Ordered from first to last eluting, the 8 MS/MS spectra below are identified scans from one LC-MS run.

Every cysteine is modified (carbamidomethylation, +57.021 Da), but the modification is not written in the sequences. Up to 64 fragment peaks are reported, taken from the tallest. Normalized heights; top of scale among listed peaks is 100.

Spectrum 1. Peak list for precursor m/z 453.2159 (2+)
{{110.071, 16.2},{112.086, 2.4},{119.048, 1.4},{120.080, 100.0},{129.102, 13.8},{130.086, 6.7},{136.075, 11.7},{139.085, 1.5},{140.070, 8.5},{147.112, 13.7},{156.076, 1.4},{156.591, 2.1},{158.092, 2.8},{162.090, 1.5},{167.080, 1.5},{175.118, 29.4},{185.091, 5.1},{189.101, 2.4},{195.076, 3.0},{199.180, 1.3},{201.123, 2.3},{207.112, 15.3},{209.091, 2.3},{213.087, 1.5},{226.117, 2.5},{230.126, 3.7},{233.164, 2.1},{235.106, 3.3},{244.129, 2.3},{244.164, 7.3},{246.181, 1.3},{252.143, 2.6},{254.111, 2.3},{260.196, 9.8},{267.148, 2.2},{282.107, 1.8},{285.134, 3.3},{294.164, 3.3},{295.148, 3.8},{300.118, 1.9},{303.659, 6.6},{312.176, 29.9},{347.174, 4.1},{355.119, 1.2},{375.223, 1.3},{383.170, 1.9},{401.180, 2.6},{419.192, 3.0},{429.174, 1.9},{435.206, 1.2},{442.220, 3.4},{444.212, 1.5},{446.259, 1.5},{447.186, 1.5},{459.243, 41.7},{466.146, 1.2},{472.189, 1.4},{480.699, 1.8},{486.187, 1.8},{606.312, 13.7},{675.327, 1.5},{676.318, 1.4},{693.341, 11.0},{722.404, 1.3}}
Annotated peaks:
m/z 110.071: immonium H
m/z 112.086: immonium R-NH3
m/z 120.080: immonium F
m/z 158.092: y1-NH3
m/z 175.118: y1
m/z 185.091: a2
m/z 195.076: b2-H2O
m/z 207.112: SF-CO internal
m/z 213.087: b2
m/z 235.106: SF internal
m/z 282.107: b3-H2O
m/z 285.134: FH internal
m/z 294.164: y2-H2O
m/z 295.148: y2-NH3
m/z 300.118: b3
m/z 303.659: y4²⁺
m/z 312.176: y2
m/z 347.174: y5²⁺
m/z 419.192: a4
m/z 429.174: b4-H2O
m/z 442.220: y3-NH3
m/z 444.212: prec-H2O²⁺
m/z 447.186: b4
m/z 459.243: y3
m/z 606.312: y4
m/z 675.327: y5-H2O
m/z 676.318: y5-NH3
m/z 693.341: y5
Candidate sequences: {"[Gln->pyro-Glu]-QTSFFHR": "high"}
Matched intensity: 71%; Neutral mass: 904.417 Da

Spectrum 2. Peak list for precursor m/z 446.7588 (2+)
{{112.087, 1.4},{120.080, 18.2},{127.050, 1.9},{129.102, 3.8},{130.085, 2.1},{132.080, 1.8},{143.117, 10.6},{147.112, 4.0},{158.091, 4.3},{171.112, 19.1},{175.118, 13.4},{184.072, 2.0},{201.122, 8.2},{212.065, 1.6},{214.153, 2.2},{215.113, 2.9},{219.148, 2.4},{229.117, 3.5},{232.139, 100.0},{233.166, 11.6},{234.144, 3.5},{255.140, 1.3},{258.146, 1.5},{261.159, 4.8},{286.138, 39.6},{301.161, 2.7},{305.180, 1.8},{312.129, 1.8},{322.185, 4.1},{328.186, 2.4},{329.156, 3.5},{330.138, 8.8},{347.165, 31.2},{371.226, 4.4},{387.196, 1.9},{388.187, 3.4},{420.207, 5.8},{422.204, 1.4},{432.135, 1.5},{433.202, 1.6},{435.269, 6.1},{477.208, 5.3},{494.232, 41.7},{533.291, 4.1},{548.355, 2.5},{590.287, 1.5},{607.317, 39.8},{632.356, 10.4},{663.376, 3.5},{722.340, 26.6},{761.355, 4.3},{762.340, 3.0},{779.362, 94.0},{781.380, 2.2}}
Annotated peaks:
m/z 120.080: immonium F
m/z 129.102: y1-H2O
m/z 130.085: y1-NH3
m/z 147.112: y1
m/z 233.166: a2
m/z 234.144: y2
m/z 258.146: y5-H2O²⁺
m/z 261.159: b2
m/z 305.180: y3
m/z 420.207: y4
m/z 533.291: y5
m/z 632.356: y6
Candidate sequences: {"IFVIDASK": "fairly high"}
Matched intensity: 12%; Neutral mass: 891.503 Da

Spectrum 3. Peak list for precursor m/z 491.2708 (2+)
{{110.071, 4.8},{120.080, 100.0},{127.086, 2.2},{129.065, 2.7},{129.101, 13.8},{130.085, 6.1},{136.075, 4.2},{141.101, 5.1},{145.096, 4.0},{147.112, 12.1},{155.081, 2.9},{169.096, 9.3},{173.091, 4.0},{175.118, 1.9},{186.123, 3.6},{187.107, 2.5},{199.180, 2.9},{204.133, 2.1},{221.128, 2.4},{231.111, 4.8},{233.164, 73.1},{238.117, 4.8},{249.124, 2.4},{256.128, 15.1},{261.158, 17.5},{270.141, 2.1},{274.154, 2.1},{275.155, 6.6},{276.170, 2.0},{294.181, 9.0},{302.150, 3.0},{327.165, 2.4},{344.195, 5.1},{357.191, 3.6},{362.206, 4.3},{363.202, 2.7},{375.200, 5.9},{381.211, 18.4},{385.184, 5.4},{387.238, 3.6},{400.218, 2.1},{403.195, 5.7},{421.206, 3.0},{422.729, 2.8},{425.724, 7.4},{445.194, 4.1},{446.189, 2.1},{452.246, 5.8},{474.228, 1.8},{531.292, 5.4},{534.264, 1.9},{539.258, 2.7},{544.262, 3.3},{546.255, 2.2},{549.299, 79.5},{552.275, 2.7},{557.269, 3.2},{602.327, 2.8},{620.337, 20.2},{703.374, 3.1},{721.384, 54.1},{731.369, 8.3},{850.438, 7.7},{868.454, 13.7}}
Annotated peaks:
m/z 120.080: immonium F
m/z 129.101: y1-H2O
m/z 130.085: y1-NH3
m/z 141.101: AP-CO internal
m/z 145.096: TA-CO internal
m/z 147.112: y1
m/z 155.081: TA-H2O internal
m/z 169.096: AP internal
m/z 173.091: TA internal
m/z 221.128: FT-CO internal
m/z 231.111: FT-H2O internal
m/z 233.164: a2
m/z 238.117: PAS-H2O internal
m/z 249.124: FT internal
m/z 256.128: PAS internal
m/z 261.158: b2
m/z 270.141: TAP internal
m/z 275.155: y5²⁺
m/z 276.170: y2-H2O
m/z 294.181: y2
m/z 327.165: APAS internal
m/z 344.195: b3-H2O
m/z 362.206: b3
m/z 363.202: y3-H2O
m/z 381.211: y3
m/z 403.195: PASF internal
m/z 425.724: y8-H2O²⁺
m/z 452.246: y4
m/z 531.292: y5-H2O
m/z 549.299: y5
m/z 602.327: y6-H2O
m/z 620.337: y6
m/z 703.374: y7-H2O
m/z 721.384: y7
m/z 850.438: y8-H2O
m/z 868.454: y8
Candidate sequences: {"LFTAPASFK": "high"}
Matched intensity: 86%; Neutral mass: 980.527 Da

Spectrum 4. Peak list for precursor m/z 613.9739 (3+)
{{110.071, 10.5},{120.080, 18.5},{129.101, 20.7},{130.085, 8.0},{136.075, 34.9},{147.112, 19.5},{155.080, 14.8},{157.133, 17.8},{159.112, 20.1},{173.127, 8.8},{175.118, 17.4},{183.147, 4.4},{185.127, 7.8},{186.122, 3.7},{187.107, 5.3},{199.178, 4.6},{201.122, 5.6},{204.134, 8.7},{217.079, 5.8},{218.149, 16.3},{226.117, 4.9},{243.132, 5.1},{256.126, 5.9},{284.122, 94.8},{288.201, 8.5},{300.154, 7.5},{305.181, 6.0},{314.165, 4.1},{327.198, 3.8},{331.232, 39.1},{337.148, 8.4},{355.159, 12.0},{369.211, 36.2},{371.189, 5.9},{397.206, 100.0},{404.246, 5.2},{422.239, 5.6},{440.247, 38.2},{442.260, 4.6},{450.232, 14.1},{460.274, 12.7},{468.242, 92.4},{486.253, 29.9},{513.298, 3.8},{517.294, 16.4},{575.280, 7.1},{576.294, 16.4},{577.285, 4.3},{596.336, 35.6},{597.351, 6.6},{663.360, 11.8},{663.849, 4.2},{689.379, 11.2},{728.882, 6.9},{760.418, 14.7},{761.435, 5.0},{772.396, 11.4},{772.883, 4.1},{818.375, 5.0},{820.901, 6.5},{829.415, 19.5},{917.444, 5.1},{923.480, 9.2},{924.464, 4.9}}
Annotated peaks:
m/z 129.101: y1-H2O
m/z 130.085: y1-NH3
m/z 136.075: immonium Y
m/z 147.112: y1
m/z 186.122: y2-H2O
m/z 187.107: y2-NH3
m/z 204.134: y2
m/z 305.181: y3
m/z 404.246: y4
m/z 575.280: b5
m/z 576.294: y6
m/z 689.379: y7
m/z 760.418: y8
m/z 818.375: b7
m/z 917.444: b8
m/z 923.480: y9
Candidate sequences: {"LM[Oxidation]TNVENVYAIGDVTGK": "high"}
Matched intensity: 18%; Neutral mass: 1838.900 Da

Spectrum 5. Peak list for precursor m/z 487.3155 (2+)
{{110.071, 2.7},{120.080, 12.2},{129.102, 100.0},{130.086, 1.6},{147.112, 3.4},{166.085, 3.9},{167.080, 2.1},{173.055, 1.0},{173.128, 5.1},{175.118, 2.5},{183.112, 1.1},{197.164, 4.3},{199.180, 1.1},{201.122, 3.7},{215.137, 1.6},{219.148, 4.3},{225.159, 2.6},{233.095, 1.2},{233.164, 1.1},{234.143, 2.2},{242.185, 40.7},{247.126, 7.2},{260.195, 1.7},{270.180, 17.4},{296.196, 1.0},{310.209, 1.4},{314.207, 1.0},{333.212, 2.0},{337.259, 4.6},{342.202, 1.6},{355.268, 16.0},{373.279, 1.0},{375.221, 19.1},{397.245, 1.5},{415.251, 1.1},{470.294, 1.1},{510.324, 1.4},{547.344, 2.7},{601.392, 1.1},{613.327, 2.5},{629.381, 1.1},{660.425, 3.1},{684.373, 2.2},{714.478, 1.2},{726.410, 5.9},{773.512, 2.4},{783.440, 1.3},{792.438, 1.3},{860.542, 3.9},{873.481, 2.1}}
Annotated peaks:
m/z 129.102: y1-H2O
m/z 130.086: y1-NH3
m/z 147.112: y1
m/z 173.128: a2
m/z 183.112: b2-H2O
m/z 201.122: b2
m/z 215.137: y4-NH3²⁺
m/z 234.143: y2
m/z 296.196: b3-H2O
m/z 314.207: b3
m/z 333.212: y3
m/z 510.324: b5-H2O
m/z 547.344: y5
m/z 660.425: y6
m/z 773.512: y7
m/z 860.542: y8
Candidate sequences: {"ISILTIVSK": "fairly high"}
Matched intensity: 44%; Neutral mass: 972.616 Da

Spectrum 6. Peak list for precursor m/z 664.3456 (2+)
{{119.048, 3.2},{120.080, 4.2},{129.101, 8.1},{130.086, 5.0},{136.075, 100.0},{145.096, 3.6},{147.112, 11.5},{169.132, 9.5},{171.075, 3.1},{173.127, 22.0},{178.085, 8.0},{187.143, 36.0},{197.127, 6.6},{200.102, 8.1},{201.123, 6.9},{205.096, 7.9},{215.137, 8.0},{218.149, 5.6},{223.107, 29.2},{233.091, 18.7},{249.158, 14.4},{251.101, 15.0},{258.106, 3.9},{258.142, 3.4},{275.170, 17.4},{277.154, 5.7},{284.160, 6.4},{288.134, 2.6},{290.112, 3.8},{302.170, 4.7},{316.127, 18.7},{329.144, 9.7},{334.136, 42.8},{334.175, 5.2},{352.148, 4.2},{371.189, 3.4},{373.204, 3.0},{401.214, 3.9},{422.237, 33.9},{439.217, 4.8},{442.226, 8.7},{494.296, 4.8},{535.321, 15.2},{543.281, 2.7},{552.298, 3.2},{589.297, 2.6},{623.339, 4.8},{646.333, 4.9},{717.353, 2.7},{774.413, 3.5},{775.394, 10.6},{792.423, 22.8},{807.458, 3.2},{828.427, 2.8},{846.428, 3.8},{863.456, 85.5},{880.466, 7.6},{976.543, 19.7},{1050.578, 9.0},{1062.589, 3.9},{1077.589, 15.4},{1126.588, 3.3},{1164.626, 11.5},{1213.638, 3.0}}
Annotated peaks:
m/z 120.080: immonium F
m/z 129.101: y1-H2O
m/z 130.086: y1-NH3
m/z 136.075: immonium Y
m/z 147.112: y1
m/z 187.143: TI-CO internal
m/z 197.127: TI-H2O internal
m/z 200.102: AQ internal
m/z 201.123: y2-NH3
m/z 205.096: FG internal
m/z 215.137: TI internal
m/z 218.149: y2
m/z 223.107: a2
m/z 233.091: b2-H2O
m/z 251.101: b2
m/z 258.106: QE internal
m/z 258.142: y3-NH3
m/z 275.170: y3
m/z 329.144: AQE internal
m/z 334.136: b3-H2O
m/z 352.148: b3
m/z 371.189: QEI internal
m/z 422.237: y4
m/z 442.226: IAQE internal
m/z 535.321: y5
m/z 774.413: y7-H2O
m/z 775.394: y7-NH3
m/z 792.423: y7
m/z 846.428: y8-NH3
m/z 863.456: y8
m/z 976.543: y9
m/z 1077.589: y10
m/z 1164.626: y11
Candidate sequences: {"YSTIAQEIFGAK": "high"}
Matched intensity: 76%; Neutral mass: 1326.677 Da
Likely co-fragmented peptide: TVTAM[Oxidation]DVVYALK (2+), giving b3 302.170, b4 373.204, y4 494.296, y7 807.458

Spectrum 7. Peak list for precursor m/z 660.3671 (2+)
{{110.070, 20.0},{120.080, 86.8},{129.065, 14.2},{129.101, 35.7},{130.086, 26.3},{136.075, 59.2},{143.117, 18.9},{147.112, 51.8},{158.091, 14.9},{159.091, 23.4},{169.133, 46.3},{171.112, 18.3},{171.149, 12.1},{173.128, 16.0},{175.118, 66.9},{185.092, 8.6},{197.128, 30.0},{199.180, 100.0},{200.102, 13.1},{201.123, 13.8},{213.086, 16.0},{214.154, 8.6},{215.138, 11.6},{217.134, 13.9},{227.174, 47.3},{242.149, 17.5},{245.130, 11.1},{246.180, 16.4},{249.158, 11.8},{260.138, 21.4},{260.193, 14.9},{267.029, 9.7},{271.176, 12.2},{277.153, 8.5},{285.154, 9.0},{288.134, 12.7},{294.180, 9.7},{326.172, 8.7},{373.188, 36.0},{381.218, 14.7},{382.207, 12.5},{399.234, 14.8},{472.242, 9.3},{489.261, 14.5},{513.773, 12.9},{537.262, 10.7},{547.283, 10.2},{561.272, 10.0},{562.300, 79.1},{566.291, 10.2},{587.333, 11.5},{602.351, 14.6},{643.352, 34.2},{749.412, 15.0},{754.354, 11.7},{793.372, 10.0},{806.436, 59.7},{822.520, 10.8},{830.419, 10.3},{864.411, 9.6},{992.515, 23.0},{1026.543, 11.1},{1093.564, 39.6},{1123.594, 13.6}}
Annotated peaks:
m/z 120.080: immonium F
m/z 129.101: y1-H2O
m/z 130.086: y1-NH3
m/z 147.112: y1
m/z 159.091: immonium W
m/z 199.180: a2
m/z 227.174: b2
m/z 246.180: y2
m/z 472.242: y4-NH3
m/z 489.261: y4
m/z 547.283: y9²⁺
m/z 602.351: y5
m/z 749.412: y6
m/z 806.436: y7
m/z 992.515: y8
m/z 1093.564: y9
Candidate sequences: {"IITWGFLQDVK": "high"}
Matched intensity: 40%; Neutral mass: 1318.720 Da

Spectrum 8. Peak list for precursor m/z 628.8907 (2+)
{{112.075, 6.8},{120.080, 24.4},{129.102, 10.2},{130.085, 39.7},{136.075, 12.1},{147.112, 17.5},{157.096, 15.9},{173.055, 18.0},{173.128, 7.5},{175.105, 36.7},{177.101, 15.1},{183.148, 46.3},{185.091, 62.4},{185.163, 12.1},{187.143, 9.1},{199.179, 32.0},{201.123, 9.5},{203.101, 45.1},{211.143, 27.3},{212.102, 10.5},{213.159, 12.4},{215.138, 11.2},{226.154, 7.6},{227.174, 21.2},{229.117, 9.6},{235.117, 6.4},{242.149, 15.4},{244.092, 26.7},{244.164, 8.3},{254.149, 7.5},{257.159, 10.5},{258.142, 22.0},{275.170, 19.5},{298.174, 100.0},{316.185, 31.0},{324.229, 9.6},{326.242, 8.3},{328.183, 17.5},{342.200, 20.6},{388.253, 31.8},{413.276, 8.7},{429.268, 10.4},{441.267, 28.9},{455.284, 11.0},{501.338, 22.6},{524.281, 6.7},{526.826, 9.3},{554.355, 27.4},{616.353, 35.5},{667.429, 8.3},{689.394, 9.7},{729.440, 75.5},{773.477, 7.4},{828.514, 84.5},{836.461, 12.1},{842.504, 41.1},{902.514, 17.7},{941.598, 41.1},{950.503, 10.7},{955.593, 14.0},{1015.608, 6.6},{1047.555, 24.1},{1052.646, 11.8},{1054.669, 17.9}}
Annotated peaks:
m/z 129.102: y1-H2O
m/z 130.085: y1-NH3
m/z 147.112: y1
m/z 175.105: a2
m/z 185.091: b2-H2O
m/z 185.163: IV-CO internal
m/z 187.143: TL-CO internal
m/z 199.179: LI-CO internal
m/z 201.123: LD-CO internal
m/z 203.101: b2
m/z 213.159: IV internal
m/z 215.138: TL internal
m/z 227.174: LI internal
m/z 229.117: LD internal
m/z 242.149: LQ internal
m/z 257.159: y2-H2O
m/z 258.142: y2-NH3
m/z 275.170: y2
m/z 298.174: b3-H2O
m/z 316.185: b3
m/z 326.242: LIV internal
m/z 328.183: VLD internal
m/z 342.200: LDI internal
m/z 388.253: y3
m/z 429.268: b4
m/z 441.267: IVLD internal
m/z 455.284: LDIL internal
m/z 501.338: y4
m/z 729.440: y6
m/z 828.514: y7
m/z 941.598: y8
Candidate sequences: {"TTLIVLDILQK": "high"}
Matched intensity: 63%; Neutral mass: 1255.767 Da

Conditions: The protease used was trypsin. Instrument = Orbitrap Exploris 480; fragmentation = HCD.